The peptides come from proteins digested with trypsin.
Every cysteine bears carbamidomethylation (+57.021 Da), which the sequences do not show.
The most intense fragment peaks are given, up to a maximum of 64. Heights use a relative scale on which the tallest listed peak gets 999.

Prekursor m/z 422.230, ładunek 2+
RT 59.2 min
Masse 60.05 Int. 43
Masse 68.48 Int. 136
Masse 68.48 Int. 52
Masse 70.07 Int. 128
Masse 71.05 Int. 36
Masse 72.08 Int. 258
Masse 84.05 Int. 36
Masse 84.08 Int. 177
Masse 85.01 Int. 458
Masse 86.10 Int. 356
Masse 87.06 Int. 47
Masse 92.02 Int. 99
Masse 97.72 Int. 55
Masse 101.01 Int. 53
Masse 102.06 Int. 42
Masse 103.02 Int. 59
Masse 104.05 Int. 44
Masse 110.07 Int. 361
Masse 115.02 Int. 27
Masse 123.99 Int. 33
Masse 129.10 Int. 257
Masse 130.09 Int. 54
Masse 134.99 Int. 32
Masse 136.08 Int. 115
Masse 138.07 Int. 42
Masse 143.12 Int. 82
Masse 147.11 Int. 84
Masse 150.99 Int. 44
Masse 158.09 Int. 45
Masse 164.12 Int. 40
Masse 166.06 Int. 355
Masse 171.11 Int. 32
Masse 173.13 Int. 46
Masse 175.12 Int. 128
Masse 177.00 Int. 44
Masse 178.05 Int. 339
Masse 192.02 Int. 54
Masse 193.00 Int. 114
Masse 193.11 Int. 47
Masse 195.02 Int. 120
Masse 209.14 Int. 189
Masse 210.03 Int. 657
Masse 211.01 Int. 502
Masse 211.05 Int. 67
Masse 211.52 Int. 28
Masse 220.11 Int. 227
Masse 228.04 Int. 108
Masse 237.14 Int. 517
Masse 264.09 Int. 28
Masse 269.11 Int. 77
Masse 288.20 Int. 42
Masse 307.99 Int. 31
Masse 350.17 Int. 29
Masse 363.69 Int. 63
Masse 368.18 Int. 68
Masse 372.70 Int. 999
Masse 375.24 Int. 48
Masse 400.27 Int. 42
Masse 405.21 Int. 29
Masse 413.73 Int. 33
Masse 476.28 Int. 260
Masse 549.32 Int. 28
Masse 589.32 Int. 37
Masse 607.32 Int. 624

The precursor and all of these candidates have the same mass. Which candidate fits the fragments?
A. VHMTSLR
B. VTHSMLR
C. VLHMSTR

It's A: VHMTSLR. Compare the matched b and y ions: 8 for A, 3 for B and 2 for C.

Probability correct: 99%
Annotation: {"immonium S": 60.05, "immonium V": 72.08, "immonium L/I": 86.10, "immonium M": 104.05, "immonium H": 110.07, "y1-NH3": 158.09, "y1": 175.12, "a2": 209.14, "b2": 237.14, "HM internal": 269.11, "y2": 288.20, "b3-H2O": 350.17, "y6-H2O++": 363.69, "b3": 368.18, "y6++": 372.70, "y3": 375.24, "y4": 476.28, "y5-H2O": 589.32, "y5": 607.32}